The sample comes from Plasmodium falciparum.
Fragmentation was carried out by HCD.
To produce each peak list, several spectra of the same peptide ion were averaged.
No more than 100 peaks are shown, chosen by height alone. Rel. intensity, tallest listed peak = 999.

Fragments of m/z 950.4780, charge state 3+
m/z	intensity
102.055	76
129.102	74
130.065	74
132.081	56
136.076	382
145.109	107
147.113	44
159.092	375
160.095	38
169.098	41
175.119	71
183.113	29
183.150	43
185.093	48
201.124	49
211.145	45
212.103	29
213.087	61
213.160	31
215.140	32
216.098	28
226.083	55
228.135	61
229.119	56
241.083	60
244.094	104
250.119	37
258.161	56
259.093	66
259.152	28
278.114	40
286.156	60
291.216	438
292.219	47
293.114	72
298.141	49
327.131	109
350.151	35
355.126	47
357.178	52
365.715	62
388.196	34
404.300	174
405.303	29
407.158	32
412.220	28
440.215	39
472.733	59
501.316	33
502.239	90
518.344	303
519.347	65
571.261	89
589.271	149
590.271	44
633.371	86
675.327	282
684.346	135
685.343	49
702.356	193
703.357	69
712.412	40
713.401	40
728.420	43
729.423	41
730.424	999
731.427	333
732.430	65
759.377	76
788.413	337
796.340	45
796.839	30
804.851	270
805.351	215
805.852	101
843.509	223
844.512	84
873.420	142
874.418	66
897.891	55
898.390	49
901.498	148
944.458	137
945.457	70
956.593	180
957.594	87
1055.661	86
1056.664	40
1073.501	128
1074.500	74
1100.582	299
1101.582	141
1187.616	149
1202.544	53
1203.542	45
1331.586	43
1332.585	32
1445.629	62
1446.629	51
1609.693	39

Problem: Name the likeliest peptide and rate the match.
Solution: (itraq4)-NENSIGNAEEENYWVLLPDNLK(itraq4) (almost certain)

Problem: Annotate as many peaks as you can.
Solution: imm E 102.06, imm Y 136.08, cleaved tag 145.11, imm W 159.09, imm W isotope 160.10, int(SI-H2O) 183.11, int(LP-CO) 183.15, int(PD-CO) 185.09, int(SI) 201.12, int(LP) 211.15, int(PD) 213.09, int(VL) 213.16, int(EN-CO) 216.10, int(EN-H2O) 226.08, int(NL) 228.14, int(EE-H2O) 241.08, int(EN) 244.09, int(NY-CO) 250.12, int(WV-CO) 258.16, int(EE) 259.09, b1+ 259.15, int(NY) 278.11, int(WV) 286.16, y1+ 291.22, y1+ isotope 292.22, int(PDN) 327.13, int(YW) 350.15, y5++ 365.72, b2+ 388.20, y2+ 404.30, y2+ isotope 405.30, int(ENY) 407.16, int(LPDN) 440.22, y3-NH3+ 501.32, b3+ 502.24, y3+ 518.34, y3+ isotope 519.35, b4-H2O+ 571.26, b4+ 589.27, b4+ isotope 590.27, y4+ 633.37, b5-H2O+ 684.35, b5-H2O+ isotope 685.34, b5+ 702.36, b5+ isotope 703.36, y5-H2O+ 712.41, y5-NH3+ 713.40, y5+ 730.42, y5+ isotope 731.43, y5+ 2nd isotope 732.43, b6+ 759.38, y6+ 843.51, y6+ isotope 844.51, b7+ 873.42, b7+ isotope 874.42, b8+ 944.46, b8+ isotope 945.46, y7+ 956.59, y7+ isotope 957.59, y8+ 1055.66, y8+ isotope 1056.66, b9+ 1073.50, b9+ isotope 1074.50, b10+ 1202.54, b10+ isotope 1203.54, b11+ 1331.59, b11+ isotope 1332.59, b12+ 1445.63, b12+ isotope 1446.63

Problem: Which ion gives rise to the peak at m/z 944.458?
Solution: The peak at m/z 944.458 comes from b8+, that is, the first 8 residues (NENSIGNA), charge 1+.